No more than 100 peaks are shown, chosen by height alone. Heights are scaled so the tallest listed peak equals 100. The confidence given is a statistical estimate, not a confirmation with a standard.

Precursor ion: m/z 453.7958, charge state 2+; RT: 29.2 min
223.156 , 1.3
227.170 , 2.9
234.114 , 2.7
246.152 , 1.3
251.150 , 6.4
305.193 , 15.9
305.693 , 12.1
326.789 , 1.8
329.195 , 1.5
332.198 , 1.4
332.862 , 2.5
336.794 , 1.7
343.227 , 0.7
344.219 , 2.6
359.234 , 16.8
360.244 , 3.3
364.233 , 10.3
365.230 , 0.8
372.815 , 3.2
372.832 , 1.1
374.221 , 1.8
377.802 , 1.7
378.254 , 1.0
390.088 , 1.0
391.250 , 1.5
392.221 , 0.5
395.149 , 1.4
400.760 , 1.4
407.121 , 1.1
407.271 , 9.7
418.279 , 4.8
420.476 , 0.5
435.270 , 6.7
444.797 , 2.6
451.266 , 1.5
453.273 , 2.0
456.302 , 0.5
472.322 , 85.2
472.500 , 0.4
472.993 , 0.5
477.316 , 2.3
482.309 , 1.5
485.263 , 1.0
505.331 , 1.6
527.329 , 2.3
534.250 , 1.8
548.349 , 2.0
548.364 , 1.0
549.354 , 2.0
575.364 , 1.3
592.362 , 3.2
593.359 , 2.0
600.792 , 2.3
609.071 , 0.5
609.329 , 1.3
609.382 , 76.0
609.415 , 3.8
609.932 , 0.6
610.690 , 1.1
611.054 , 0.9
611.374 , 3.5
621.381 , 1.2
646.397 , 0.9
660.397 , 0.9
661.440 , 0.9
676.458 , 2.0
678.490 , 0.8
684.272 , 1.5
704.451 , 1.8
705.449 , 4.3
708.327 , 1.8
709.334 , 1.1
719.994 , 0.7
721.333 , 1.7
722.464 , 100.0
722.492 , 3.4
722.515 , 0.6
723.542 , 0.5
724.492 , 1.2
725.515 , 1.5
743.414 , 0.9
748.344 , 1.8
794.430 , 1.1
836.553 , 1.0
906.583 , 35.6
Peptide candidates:
1. AILHLIAR, very high, 99%
Mods: none
Chemical formula: C42H75N13O9
Precursor mass error: -4.4 ppm
Intensity explained: 79%
Bonds covered: 6 of 7
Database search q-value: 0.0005
Source protein: Amidophosphoribosyltransferase (purF, A0A0H3C8U0)
Organism: Caulobacter vibrioides
Measured neutral mass: 905.577 Da
Stretches of unproven order: A7-R8
Marked peaks: 246.152 y2 +AR, 359.234 y3 +I, 472.322 y4 +L, 609.382 y5 +H, 305.193 y5^2, 722.464 y6 +L, 418.279 y7^2 +I, 435.270 b4, 548.349 b5 +L, 661.440 b6 +I, 592.362 y5-NH3, 407.271 a4, 444.797 p-H2O^2, 906.583 p, 223.156 int. LH-CO, 251.150 int. LH, 364.233 int. ILH, 477.316 int. ILHL, 305.693 y5^2 isotope

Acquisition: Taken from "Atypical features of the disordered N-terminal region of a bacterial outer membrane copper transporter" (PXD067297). Sample species: Caulobacter vibrioides NA1000. Caulobacter vibrioides strains with mutated or truncated PcoB (outer membrane copper transporter) and PcoA were compared by proteomics of periplasmic/outer membrane fractions. The study asks how the PcoB N-terminal domain affects PcoA and PcoB abundance and stability. Recorded for this sample: strain: NA1000; medium: PYE. The protein sample was treated with trypsin for digestion. Measured on timsTOF Pro.